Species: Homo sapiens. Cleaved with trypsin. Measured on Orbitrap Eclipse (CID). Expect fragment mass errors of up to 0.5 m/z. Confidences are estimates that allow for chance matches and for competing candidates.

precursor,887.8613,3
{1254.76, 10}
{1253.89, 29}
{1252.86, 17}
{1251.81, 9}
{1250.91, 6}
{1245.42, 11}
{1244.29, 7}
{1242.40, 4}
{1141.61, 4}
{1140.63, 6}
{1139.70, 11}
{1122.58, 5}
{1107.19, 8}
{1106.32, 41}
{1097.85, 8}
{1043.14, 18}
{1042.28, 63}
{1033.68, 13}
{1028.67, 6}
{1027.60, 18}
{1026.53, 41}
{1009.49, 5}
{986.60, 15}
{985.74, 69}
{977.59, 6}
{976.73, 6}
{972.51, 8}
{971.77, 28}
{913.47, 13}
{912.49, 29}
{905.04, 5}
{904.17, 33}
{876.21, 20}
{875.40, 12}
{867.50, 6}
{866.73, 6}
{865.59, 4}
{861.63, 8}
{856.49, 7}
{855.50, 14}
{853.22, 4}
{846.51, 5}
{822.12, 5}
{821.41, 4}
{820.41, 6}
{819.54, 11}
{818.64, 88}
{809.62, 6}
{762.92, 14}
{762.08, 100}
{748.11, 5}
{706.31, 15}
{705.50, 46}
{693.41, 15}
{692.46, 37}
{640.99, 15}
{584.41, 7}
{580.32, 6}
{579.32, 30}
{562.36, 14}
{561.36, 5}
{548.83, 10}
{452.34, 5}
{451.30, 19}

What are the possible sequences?
1. (tmtpro)-TK(tmtpro)EEALELINGYIQK(tmtpro) | 99%

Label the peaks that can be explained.
451.30  y1+
452.34  y1+ isotope
548.83  b4++
562.36  y2-NH3+
579.32  y2+
580.32  y2+ isotope
584.41  b5++
640.99  b6++
692.46  y3+
693.41  y3+ isotope
705.50  b7++
748.11  y10++
762.08  b8++
818.64  b9++
855.50  y4+
856.49  y4+ isotope
875.40  b10++
904.17  b11++
912.49  y5+
913.47  y5+ isotope
985.74  b12++
1009.49  y6-NH3+
1026.53  y6+
1027.60  y6+ isotope
1042.28  b13++
1106.32  b14++
1122.58  y7-NH3+
1139.70  y7+ or a5+
1252.86  y8+

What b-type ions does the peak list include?
b4, b5, b6, b7, b8, b9, b10, b11, b12, b13 and b14.

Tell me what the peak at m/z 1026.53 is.
The peak at m/z 1026.53 is y6+: the last 6 residues (NGYIQK), charge 1+.